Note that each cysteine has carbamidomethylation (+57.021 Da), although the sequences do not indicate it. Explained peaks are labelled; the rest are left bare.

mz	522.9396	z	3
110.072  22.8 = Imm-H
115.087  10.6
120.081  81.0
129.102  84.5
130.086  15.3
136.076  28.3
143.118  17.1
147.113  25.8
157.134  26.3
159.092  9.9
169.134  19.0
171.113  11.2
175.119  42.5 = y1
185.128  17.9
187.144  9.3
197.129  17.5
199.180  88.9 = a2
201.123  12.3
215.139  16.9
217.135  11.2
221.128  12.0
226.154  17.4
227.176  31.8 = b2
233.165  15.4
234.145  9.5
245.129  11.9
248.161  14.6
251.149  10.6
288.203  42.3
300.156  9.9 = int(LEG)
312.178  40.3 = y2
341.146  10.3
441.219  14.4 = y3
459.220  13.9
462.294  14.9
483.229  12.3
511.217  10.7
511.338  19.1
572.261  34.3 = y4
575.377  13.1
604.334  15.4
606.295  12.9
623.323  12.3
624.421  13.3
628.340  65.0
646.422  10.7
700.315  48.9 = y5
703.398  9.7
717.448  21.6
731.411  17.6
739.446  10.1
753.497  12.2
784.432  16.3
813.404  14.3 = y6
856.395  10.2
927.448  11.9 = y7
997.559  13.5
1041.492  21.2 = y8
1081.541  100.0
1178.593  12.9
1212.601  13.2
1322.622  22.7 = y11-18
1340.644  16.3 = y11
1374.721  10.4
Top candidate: LLEGLNNLQMEHR (confidence 99%)
Modifications: none; Formula: C66H111N21O21S; Theoretical neutral mass: 1565.7984 Da; Precursor mass error: -0.9 ppm; Bond coverage: 9 of 12; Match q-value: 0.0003; Source protein: DNA helicase (NEMVEDRAFT_v1g30104, A7RMN4); Protein positions: 378-390

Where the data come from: Derived from Nematostella vectensis. The protease here was trypsin. Acquisition instrument: Q Exactive. Note that fragments of known charge are reported as if singly charged.